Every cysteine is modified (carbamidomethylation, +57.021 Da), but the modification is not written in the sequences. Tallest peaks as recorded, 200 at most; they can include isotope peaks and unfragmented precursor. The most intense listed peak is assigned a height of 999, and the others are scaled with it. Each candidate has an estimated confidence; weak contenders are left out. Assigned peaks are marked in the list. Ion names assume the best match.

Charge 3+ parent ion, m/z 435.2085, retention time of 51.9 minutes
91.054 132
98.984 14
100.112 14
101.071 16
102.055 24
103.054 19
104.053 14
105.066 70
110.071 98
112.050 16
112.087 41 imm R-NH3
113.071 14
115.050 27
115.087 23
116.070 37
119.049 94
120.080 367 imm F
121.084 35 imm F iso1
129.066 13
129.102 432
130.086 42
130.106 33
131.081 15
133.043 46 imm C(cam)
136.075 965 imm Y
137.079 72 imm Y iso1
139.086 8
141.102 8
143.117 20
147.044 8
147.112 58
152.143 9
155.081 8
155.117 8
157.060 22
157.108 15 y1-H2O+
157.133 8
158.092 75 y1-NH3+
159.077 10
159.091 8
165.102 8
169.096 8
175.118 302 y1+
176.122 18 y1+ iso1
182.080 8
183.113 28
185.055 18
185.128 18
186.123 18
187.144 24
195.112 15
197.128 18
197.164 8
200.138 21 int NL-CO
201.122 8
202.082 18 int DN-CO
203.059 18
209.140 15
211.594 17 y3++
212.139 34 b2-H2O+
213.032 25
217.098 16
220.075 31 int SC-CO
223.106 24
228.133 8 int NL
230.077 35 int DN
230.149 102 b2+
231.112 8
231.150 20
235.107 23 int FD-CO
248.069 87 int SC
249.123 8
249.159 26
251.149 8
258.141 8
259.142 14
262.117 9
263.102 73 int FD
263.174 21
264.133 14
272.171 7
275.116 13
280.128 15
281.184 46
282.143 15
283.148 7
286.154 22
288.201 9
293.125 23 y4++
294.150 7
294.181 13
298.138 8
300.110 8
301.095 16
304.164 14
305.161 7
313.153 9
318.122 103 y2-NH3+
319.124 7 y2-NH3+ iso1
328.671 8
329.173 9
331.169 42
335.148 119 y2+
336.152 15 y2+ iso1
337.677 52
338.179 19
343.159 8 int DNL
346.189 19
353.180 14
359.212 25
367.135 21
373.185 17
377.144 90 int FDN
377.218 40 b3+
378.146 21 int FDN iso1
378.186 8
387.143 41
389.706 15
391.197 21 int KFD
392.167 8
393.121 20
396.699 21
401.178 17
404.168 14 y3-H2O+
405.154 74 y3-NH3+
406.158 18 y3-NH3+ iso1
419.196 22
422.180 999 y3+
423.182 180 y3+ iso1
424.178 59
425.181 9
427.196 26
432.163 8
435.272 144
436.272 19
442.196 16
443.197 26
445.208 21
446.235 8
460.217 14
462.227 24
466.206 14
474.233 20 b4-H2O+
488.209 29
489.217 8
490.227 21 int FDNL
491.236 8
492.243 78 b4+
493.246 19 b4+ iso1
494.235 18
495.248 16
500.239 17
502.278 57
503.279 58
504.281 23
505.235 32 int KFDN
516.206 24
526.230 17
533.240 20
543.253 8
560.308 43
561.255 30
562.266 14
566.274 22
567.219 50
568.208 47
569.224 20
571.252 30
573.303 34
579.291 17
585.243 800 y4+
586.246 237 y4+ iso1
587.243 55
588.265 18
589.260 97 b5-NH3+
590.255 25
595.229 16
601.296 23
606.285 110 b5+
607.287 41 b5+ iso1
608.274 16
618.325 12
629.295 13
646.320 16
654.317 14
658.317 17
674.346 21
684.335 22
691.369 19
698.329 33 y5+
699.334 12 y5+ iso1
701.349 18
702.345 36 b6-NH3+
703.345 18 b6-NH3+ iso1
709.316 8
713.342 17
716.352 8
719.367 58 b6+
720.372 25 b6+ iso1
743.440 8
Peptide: TKFDNLYSCR
Confidence in the match: secure, 98%
Modifications: only the fixed ones
Elemental formula: C56H86N16O18S
Calculated monoisotopic mass: 1302.6027 Da
Mass error: +0.8 ppm
Matched intensity: 61%
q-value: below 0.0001
Protein match: Adenosylhomocysteinase (MEDL_33591, A0A8S3SIQ8)
Taxon: Mytilus edulis
Observed mass: 1302.604 Da
Order taken from the database: T1-K2

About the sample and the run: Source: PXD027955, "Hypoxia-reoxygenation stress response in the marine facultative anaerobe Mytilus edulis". This sample is of Mytilus edulis origin. Protein cleavage by trypsin. Spectra from Q Exactive.